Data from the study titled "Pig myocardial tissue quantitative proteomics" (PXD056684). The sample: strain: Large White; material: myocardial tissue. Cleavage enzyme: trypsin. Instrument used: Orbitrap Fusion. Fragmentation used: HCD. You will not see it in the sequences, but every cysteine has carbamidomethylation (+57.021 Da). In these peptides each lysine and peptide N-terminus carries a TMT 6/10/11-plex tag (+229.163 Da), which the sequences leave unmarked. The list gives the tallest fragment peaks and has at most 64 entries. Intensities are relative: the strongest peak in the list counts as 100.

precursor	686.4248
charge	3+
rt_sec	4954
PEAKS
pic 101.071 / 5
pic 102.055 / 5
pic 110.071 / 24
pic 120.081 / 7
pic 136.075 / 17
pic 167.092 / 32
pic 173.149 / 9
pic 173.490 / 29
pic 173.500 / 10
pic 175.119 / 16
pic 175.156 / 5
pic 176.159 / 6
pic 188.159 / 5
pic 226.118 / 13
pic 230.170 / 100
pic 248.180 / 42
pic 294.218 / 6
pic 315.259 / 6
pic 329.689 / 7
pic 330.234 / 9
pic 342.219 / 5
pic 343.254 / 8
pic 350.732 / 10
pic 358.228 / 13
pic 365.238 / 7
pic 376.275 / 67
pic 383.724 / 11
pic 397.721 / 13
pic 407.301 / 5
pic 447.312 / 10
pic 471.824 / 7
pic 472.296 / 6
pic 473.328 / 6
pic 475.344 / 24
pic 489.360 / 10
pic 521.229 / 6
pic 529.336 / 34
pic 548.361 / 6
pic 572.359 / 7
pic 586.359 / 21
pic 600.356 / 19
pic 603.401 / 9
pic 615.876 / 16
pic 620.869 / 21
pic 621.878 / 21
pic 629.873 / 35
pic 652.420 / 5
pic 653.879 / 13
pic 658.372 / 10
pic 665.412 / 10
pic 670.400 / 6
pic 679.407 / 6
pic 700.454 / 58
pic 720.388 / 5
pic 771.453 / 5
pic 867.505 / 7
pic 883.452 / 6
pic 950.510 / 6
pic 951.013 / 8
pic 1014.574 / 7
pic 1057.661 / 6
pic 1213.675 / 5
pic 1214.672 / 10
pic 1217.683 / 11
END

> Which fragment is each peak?
376.275: y1 +K; 475.344: y2 +V; 603.401: y3 +Q; 700.454: y4 +P; 350.732: y4(2+); 294.218: b1(2+) +K; 407.301: b3(2+) +IL; 471.824: b4(2+) +E; 1057.661: b5 +D; 529.336: b5(2+); 586.359: b6(2+) +N; 629.873: b7(2+) +S; 679.407: b8(2+) +V; 342.219: y4-NH3(2+); 620.869: b7-H2O(2+); 670.400: b8-H2O(2+); 101.071: immonium Q; 102.055: immonium E; 230.170: cleaved tag

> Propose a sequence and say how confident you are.
KILEDNSVPQVK
P(correct): 0.99
Competing matches: nothing close

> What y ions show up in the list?
y1, y2, y3 and y4.

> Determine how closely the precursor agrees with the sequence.
Compared with the calculated m/z (686.4240), the error amounts to +1.2 ppm.

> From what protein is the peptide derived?
Pyruvate dehydrogenase E1 component subunit beta (PDHB, A0A4X1VHD7), residues 338 to 349.